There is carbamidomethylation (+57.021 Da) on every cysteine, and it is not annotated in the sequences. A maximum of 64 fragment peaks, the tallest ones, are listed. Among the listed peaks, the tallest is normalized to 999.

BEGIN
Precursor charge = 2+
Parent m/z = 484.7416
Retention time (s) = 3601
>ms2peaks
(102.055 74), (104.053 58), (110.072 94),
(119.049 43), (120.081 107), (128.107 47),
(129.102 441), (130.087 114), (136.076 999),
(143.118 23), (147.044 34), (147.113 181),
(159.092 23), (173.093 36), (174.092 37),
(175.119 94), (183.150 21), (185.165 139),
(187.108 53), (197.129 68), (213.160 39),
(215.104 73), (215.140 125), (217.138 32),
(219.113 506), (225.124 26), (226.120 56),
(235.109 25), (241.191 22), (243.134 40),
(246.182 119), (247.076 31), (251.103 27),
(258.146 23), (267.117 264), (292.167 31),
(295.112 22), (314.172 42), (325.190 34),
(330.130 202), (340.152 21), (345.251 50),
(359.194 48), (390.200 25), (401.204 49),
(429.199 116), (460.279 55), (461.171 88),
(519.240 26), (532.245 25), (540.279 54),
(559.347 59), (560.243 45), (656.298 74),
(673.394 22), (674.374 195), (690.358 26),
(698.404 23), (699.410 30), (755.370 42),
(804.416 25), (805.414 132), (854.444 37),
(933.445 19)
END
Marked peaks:
y1 +K	147.113
y2 +V	246.182
y3 +V	345.251
y4 +D	460.279
y5 +V	559.347
y6 +N(+0.98)	674.374
y7 +M	805.414
b2 +YM	295.112
y1-H2O	129.102
y1-NH3	130.087
a2	267.117
int(VDV)	314.172
int(N(+0.98)VD)	330.130
int(N(+0.98)VDV)	429.199
int(MN(+0.98)VD)	461.171
imm. M	104.053
imm. Y	136.076
Best match: YMN(+0.98)VDVVK
Est. probability: 0.99
Molecular formula: C43H69N9O14S | Share of listed intensity explained: 55% | Backbone bonds with an ion: 7 of 7 | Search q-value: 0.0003 | Observed mass: 967.469 Da

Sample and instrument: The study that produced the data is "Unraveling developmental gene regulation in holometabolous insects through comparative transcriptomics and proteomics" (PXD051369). Derived from Bombyx mori. Conditions of this sample: material: whole animal; time: pupa, day 3 post-pupation; stage: pupa. Cleaved with trypsin. Tandem mass spectra were obtained on Orbitrap Exploris 480 by means of HCD fragmentation.